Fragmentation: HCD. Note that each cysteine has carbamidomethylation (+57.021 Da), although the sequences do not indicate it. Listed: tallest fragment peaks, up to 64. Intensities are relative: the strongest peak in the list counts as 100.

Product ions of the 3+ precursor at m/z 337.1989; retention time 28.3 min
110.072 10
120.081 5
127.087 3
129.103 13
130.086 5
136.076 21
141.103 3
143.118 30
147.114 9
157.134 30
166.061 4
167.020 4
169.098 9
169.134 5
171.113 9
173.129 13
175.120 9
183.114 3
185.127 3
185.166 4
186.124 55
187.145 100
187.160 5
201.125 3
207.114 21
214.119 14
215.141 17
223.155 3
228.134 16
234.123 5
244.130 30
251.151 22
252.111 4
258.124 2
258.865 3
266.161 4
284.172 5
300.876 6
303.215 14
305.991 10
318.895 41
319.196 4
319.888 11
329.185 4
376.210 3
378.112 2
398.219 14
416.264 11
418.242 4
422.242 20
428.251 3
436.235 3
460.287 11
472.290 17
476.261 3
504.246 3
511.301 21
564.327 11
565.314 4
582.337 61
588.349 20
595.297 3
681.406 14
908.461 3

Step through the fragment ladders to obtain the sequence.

Precursor neutral mass is 1008.575 Da (m/z 337.1989, charge state 3+).

For the y series, read from the C-terminus and start from water plus a proton (19.018):
y1 147.114: +128.096 = K
y2 284.172: +137.058 = H
y3 398.219: +114.047 = N
y4 511.301: +113.082 = L/I
y5 582.337: +71.036 = A
y6 681.406: +99.069 = V
Whole peptide (MH+) minus the last y ion: 328.18 = unidentified residues

Series: b; read from: N-terminus; start: a proton (1.007):
b2 215.141: +214.134 = maybe L/I + T; order not shown
b3 329.185: +114.044 = N
b4 428.251: +99.066 = V

So far the sequence reads {214.134}NVALNHK, with masses in place of the unread parts. Mass does not tell L from I, so L stands for either.

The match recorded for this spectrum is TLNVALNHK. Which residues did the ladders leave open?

Gap 214.134 -> TL (214.132)
The whole peptide comes to 1008.572 Da, against 1008.575 measured.

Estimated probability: 99%
What each peak is: 187.145 (a(2)), 582.337 (y(5)), 511.301 (y(4)), 215.141 (b(2)), 681.406 (y(6)), 398.219 (y(3)), 129.103 (y(1)-H2O), 110.072 (imm. H), 147.114 (y(1)), 284.172 (y(2)), 130.086 (y(1)-NH3), 266.161 (y(2)-H2O), 329.185 (b(3)), 565.314 (y(5)-NH3), 428.251 (b(4)), 436.235 (internal ALNH)